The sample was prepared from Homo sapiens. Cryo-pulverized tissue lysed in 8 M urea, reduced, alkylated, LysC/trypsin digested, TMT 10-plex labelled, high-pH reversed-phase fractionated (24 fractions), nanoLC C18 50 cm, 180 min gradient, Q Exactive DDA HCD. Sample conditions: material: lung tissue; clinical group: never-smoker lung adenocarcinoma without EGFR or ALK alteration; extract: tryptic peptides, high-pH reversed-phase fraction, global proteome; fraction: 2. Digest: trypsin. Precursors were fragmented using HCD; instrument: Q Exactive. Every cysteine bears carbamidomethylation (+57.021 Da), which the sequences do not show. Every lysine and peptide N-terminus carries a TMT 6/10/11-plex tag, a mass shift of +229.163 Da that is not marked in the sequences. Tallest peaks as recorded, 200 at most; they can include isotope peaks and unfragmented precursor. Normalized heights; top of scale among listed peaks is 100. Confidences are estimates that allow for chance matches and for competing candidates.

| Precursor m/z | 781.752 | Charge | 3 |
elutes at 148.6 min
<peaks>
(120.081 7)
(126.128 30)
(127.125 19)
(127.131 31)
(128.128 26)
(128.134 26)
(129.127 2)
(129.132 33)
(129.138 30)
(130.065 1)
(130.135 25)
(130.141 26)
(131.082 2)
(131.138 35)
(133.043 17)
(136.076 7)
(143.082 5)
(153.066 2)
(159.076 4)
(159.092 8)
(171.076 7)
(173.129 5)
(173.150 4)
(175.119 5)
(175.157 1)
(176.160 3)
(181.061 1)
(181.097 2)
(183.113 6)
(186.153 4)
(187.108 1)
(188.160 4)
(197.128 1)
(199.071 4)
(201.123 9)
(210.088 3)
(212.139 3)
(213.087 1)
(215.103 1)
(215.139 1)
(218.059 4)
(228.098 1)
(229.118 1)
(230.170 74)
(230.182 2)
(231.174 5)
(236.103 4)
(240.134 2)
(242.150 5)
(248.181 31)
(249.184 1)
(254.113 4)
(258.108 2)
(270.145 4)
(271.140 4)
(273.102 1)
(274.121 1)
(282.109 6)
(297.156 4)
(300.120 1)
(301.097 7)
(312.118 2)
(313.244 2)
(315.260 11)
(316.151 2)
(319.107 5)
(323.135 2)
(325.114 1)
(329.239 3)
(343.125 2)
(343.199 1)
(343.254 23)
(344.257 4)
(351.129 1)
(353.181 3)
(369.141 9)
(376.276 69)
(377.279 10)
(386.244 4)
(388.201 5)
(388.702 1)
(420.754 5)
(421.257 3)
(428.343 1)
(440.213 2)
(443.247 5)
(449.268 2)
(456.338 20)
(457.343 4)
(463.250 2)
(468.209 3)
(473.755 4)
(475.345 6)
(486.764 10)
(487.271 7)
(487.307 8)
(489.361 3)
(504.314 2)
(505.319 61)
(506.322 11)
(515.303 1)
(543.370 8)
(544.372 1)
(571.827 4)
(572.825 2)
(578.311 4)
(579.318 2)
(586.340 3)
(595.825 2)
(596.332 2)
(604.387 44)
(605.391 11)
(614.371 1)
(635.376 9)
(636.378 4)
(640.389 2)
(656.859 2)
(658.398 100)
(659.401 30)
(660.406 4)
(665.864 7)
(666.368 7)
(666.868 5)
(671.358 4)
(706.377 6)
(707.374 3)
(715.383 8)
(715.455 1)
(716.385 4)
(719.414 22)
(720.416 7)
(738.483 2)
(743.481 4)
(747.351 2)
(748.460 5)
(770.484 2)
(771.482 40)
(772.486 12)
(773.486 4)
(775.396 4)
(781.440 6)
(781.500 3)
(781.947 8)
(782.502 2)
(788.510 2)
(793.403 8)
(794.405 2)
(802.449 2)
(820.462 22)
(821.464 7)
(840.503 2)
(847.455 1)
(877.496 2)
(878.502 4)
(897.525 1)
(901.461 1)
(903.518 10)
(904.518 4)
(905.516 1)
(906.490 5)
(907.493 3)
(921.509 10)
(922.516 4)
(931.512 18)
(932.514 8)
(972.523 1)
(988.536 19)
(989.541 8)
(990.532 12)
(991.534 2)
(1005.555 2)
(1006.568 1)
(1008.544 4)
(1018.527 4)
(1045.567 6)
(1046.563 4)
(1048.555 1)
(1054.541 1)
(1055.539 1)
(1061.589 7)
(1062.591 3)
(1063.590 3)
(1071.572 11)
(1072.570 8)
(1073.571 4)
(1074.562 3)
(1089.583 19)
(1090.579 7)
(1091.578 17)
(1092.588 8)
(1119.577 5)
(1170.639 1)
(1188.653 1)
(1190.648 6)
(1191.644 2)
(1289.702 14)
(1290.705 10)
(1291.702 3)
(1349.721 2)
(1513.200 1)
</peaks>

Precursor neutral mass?
2342.234 Da, the result of (m/z minus 1.00728) times 3.

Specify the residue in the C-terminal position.
It is lysine (K).

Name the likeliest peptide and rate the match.
LLSDLCGTVM[Oxidation]STTDVEK
Probability: 0.90

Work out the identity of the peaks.
376.276 y1 | 505.319 y2 | 604.387 y3 | 719.414 y4 | 820.462 y5 | 921.509 y6 | 1008.544 y7 | 343.254 b1 | 456.338 b2 | 543.370 b3 | 658.398 b4 | 771.482 b5 | 931.512 b6 | 988.536 b7 | 1089.583 b8 | 1188.653 b9 | 487.307 y2-H2O | 802.449 y5-H2O | 990.532 y7-H2O | 1091.578 y8-CH4SO | 1190.648 y9-CH4SO | 1291.702 y10-CH4SO | 640.389 b4-H2O | 1071.572 b8-H2O | 1170.639 b9-H2O | 315.260 a1 | 428.343 a2 | 743.481 a5 | 903.518 a6 | 1061.589 a8 | 131.082 internal-GT-CO | 159.076 internal-GT | 173.129 internal-LS-CO | 183.113 internal-LS-H2O | 187.108 internal-DV-CO | 201.123 internal-LS | 215.103 internal-DV | 218.059 internal-CG | 229.118 internal-DL | 274.121 internal-LC | 301.097 internal-CGT-H2O | 316.151 internal-LSD | 319.107 internal-CGT | 133.043 imm. C(cam) | 230.170 whole tag | 126.128 reporter | 127.125 reporter | 127.131 reporter | 128.128 reporter | 128.134 reporter | 129.127 reporter | 129.132 reporter | 129.138 reporter | 130.135 reporter | 130.141 reporter | 131.138 reporter | 231.174 whole tag+i | 344.257 b1+i | 377.279 y1+i | 457.343 b2+i | 506.322 y2+i | 544.372 b3+i | 605.391 y3+i | 659.401 b4+i | 660.406 b4+2i | 720.416 y4+i | 772.486 b5+i | 773.486 b5+2i | 821.464 y5+i | 904.518 a6+i | 905.516 a6+2i | 922.516 y6+i | 932.514 b6+i | 989.541 b7+i | 991.534 y7-H2O+i | 1062.591 a8+i | 1063.590 a8+2i | 1072.570 b8-H2O+i | 1073.571 b8-H2O+2i | 1090.579 b8+i | 1092.588 y8-CH4SO+i | 1191.644 y9-CH4SO+i